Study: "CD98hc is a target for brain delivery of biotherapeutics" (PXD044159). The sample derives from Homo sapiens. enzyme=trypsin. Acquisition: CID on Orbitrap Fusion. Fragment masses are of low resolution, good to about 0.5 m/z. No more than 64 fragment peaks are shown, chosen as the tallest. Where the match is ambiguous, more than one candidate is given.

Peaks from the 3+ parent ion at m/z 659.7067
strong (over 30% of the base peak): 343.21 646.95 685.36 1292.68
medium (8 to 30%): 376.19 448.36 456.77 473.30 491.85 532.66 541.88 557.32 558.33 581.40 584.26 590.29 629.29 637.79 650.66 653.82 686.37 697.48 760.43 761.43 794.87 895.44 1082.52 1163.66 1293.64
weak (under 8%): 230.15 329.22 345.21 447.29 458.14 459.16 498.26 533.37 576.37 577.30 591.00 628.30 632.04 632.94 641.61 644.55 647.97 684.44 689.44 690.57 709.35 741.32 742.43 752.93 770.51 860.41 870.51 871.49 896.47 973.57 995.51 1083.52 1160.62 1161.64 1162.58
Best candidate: (tmt)-VPSAPGQESPIPDPK(tmt)
Match confidence: 99%
Mods: a TMT 6/10/11-plex tag on the N-terminus and a TMT 6/10/11-plex tag on K15 | Calculated mass: 1976.0984 Da | Precursor mass error: -0.1 ppm | Backbone bonds with an ion: 8 of 14 | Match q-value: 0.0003 | Source protein: Microtubule-associated protein 1A (MAP1A, P78559) | Position in protein: 1810-1824 | Protein's organism: Homo sapiens | Precursor neutral mass: 1976.098 Da
Fragment assignments: 646.95 [b11++], 685.36 [y4], 343.21 [y4++], 1292.68 [b11], 473.30 [y2], 448.36 [y6++], 1082.52 [b9], 541.88 [b9++], 581.40 [b10-H2O++], 895.44 [y6], 584.26 [b4], 686.37 [y4 iso1], 1293.64 [b11 iso1], 491.85 [y7++], 637.79 [b11-H2O++], 653.82 [precursor-H2O+++], 590.29 [b10++], 697.48 [y11++], 532.66 [b9-H2O++], 376.19 [y1], 1162.58 [b10-NH3], 995.51 [b8], 1083.52 [b9 iso1], 1161.64 [b10-H2O], 896.47 [y6 iso1], 498.26 [b8++], 329.22 [b1], 752.93 [b13++]